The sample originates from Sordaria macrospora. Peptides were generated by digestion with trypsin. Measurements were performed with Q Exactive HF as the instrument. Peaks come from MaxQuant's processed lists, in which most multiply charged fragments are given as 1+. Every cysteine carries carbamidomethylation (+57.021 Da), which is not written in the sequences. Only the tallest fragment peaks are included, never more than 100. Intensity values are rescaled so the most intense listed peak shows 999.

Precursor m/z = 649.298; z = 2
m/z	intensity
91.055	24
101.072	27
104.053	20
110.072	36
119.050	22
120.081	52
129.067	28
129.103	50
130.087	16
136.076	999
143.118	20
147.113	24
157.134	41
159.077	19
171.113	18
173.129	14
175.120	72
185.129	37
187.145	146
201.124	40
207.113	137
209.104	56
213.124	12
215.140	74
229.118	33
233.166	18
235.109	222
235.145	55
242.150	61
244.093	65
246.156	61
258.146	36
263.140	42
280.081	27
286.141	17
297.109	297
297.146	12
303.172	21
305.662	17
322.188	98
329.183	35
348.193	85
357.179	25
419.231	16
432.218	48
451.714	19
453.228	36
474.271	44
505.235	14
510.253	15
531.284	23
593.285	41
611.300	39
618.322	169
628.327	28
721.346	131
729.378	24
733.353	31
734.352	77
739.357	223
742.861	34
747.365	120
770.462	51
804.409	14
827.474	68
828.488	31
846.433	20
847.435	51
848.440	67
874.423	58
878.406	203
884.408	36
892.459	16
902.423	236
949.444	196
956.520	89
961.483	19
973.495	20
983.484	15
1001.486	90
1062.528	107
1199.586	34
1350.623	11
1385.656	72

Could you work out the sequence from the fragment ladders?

Precursor m/z 649.298, charge 2+, neutral mass 1296.581 Da.

b ions: N-terminus first, starting mass one proton (1.007):
b2 209.104: +208.097 = possibly A + H
b3 322.188: +113.084 = L/I
b4 453.228: +131.040 = M
b5 510.253: +57.025 = G
b6 611.300: +101.047 = T
b7 739.357: +128.057 = Q
b8 902.423: +163.066 = Y
b9 1001.486: +99.063 = V
Step from the last b ion to MH+ less water: 278.09 = possibly D + Y, or F + M, or M + M(+15.99)

Combined: <gap 208.097>LMGTQYV<gap 278.09>. These steps give only the mass of each gap. L = Leu or Ile.

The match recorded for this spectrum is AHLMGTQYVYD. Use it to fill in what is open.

208.097 Da is AH, whose residues add up to 208.096.
278.09 Da is YD, whose residues add up to 278.090.
Calculated mass 1296.581 Da; observed 1296.581 Da.

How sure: 99%
Peak identities: imm(Q) = 101.072; imm(M) = 104.053; imm(H) = 110.072; imm(Y) = 136.076; internal GT = 159.077; b2+ = 209.104; internal YV-CO = 235.145; internal YV = 263.140; y2+ = 297.109; b6-H2O++ = 297.146; b3+ = 322.188; b8++ = 451.714; b4+ = 453.228; b5+ = 510.253; b6-H2O+ = 593.285; b6+ = 611.300; b7-H2O+ = 721.346; b7+ = 739.357; a8+ = 874.423; b8-H2O+ = 884.408; b8+ = 902.423; a9+ = 973.495; b9-H2O+ = 983.484; b9+ = 1001.486